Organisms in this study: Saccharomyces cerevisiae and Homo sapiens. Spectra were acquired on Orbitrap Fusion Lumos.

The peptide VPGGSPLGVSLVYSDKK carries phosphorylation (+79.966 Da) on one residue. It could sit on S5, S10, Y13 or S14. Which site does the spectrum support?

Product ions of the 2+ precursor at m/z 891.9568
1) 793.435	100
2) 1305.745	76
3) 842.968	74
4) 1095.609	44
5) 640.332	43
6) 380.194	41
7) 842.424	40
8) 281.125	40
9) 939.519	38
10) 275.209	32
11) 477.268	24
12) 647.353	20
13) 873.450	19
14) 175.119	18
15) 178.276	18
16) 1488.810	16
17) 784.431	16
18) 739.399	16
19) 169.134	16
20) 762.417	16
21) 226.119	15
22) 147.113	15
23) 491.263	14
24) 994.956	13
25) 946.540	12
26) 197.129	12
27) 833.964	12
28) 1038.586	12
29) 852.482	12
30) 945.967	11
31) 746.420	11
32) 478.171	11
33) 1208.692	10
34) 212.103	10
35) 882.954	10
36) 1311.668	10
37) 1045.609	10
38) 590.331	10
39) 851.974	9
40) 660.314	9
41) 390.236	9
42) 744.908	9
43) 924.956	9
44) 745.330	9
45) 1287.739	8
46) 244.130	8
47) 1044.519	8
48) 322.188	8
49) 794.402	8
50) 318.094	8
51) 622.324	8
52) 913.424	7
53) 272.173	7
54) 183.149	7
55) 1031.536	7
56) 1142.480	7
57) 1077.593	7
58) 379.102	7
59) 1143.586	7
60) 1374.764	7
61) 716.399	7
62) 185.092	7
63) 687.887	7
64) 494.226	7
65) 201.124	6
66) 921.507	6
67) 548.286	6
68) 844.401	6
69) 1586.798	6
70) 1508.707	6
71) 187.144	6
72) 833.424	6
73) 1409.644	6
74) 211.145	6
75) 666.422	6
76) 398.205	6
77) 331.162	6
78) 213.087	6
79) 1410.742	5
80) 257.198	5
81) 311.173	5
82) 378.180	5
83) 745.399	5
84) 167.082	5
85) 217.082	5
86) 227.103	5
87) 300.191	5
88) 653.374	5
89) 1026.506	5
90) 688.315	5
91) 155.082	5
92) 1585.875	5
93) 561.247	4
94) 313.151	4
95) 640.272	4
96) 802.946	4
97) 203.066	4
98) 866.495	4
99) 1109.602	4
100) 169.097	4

The site is S5, and the peptide is written VPGGS[Phospho]PLGVSLVYSDKK. S5 accounts for y8+ at 939.519, y10+ at 1095.609 and y12+ at 1305.745, which S10 cannot do. Judged by y5+ at 640.332, y10+ at 1095.609 and y12+ at 1305.745, the fit is to S5 and not to Y13. The ions y5+ at 640.332, y10+ at 1095.609 and y12+ at 1305.745 fit S5 and not S14.

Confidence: 99%
Fragment matches: y1+ (147.11) | internal-PG (155.08) | a2+ (169.13) | internal-PL-CO (183.15) | b2+ (197.13) | internal-SL (201.12) | internal-SD (203.07) | internal-PL (211.15) | internal-PGG (212.10) | internal-DK (244.13) | y2-H2O+ (257.20) | y2+ (275.21) | internal-VSL (300.19) | b4+ (311.17) | internal-SDK-H2O (313.15) | internal-SDK (331.16) | internal-PGGS[Phospho] (379.10) | b5-H3PO4+ (380.19) | y3+ (390.24) | y4+ (477.27) | b5+ (478.17) | internal-YSDK (494.23) | b7-H3PO4+ (590.33) | y5-H2O+ (622.32) | y5+ (640.33) | b8-H3PO4+ (647.35) | y12++ (653.37) | a7+ (660.31) | y13-H3PO4++ (687.89) | b7+ (688.32) | y14-H3PO4++ (716.40) | y6+ (739.40) | y15-H3PO4++ (744.91) | b8+ (745.33) | y15-H3PO4++ M+1 (745.40) | b9-H3PO4+ (746.42) | y16-H3PO4++ (793.44) | y16++ (842.42) | parent-H3PO4++ (842.97) | b9+ (844.40) | y7+ (852.48) | parent-H2O++ (882.95) | b10-H2O+ (913.42) | y8-H2O+ (921.51) | y8+ (939.52) | b11-H3PO4+ (946.54) | b11-H2O+ (1026.51) | y9+ (1038.59) | b11+ (1044.52) | b12-H3PO4+ (1045.61) | y10-H2O+ (1077.59) | y10+ (1095.61) | b12+ (1143.59) | y11+ (1208.69) | y12-H2O+ (1287.74) | y12+ (1305.75) | y13-H3PO4+ (1374.76) | b15-H3PO4+ (1410.74) | y15-H3PO4+ (1488.81) | b15+ (1508.71) | y16-H3PO4+ (1585.88) | y15+ (1586.80)